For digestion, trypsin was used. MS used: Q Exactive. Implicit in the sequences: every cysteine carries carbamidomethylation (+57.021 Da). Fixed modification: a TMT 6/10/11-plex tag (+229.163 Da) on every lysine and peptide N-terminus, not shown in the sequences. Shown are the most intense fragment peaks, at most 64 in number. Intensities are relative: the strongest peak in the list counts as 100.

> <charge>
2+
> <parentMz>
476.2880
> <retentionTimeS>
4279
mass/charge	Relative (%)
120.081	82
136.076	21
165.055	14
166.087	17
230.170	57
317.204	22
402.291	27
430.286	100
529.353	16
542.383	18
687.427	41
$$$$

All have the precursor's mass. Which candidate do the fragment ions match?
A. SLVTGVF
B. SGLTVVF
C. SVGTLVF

A, namely SLVTGVF. Matches among the b and y ions: 5 for A, 3 for B and 3 for C.

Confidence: very high, 99%
Fragment annotation: imm. F 120.08, y1 166.09, cleaved tag 230.17, b1 317.20, a2 402.29, b2 430.29, b3 529.35, b5 687.43